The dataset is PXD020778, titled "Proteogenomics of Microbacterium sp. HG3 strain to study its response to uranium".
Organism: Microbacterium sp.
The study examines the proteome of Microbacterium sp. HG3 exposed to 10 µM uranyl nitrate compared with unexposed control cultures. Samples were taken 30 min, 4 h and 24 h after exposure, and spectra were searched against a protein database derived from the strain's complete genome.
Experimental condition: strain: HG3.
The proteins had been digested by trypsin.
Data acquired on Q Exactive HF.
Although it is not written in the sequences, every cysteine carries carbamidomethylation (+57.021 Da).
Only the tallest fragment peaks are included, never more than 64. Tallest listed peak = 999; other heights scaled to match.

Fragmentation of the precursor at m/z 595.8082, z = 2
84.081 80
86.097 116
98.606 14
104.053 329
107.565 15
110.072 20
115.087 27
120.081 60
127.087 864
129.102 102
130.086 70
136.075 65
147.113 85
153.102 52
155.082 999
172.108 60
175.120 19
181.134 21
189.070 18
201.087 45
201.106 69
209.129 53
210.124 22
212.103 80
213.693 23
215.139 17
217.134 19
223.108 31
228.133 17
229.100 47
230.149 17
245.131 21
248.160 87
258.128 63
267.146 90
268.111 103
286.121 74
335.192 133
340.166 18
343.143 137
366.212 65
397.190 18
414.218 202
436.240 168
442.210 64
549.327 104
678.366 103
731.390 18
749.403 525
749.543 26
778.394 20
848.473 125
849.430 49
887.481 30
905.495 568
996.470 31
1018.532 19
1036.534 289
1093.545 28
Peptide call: GPMGVAELTSTK - 99%
Calculated monoisotopic mass: 1189.6013 Da | Bond coverage: 10 of 11 | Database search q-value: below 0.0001 | Observed mass: 1189.602 Da
Peak assignments:
84.081	imm K-NH3
86.097	imm L/I
104.053	imm M
127.087	a2
129.102	y1-H2O
130.086	y1-NH3
147.113	y1
155.082	b2
189.070	int MG
201.087	int AE
201.106	int PM-CO
215.139	int LT
228.133	int GVA
229.100	int PM
230.149	y2-H2O
248.160	y2
258.128	a3
268.111	b3-H2O
286.121	b3
335.192	y3
343.143	b4
414.218	a5
436.240	y4
442.210	b5
549.327	y5
678.366	y6
731.390	y7-H2O
749.403	y7
848.473	y8
887.481	y9-H2O
905.495	y9
1018.532	y10-H2O
1036.534	y10